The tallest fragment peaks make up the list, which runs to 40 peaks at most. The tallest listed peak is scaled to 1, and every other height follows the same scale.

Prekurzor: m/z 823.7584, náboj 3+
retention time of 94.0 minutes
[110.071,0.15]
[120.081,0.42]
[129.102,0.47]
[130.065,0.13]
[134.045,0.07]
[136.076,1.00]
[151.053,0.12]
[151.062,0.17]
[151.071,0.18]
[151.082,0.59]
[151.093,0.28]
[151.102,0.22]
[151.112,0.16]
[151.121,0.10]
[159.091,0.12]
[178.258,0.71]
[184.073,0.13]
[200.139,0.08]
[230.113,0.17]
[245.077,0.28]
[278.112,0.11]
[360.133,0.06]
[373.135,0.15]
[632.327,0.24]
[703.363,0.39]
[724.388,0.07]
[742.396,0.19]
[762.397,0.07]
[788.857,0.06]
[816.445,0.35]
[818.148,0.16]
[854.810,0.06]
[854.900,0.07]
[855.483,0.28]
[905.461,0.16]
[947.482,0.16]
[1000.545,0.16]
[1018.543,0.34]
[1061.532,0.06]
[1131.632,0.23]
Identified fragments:
mz,ion
134.045,y1
632.327,y5
703.363,y6
816.445,y7
947.482,y8
1061.532,y9
742.396,b7
855.483,b8
1018.543,b9
1131.632,b10
245.077,y2-H2O
373.135,y3-H2O
724.388,b7-H2O
1000.545,b9-H2O
200.139,internal AK
278.112,internal YN
360.133,internal NNM
136.076,immonium Y
Interpretation: LPSTLTELYLYNNMIAKIQED
Assignment confidence: secure, 99%
Close rivals: none
Monoisotopic mass: 2468.2509 Da
Taxon: Homo sapiens
Measured neutral mass: 2468.253 Da

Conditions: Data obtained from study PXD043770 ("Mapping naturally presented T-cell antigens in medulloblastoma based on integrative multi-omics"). The sample comes from Homo sapiens. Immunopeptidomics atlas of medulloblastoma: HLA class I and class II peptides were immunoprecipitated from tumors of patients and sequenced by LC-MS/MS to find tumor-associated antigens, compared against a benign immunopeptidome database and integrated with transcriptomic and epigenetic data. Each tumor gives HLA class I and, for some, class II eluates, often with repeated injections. Recorded for this sample: material: brain tumor tissue; clinical group: medulloblastoma; extract: HLA class II immunoprecipitation (Tü39 and L243). There was no protease digestion in this experiment. Measured on Orbitrap Fusion Lumos (HCD).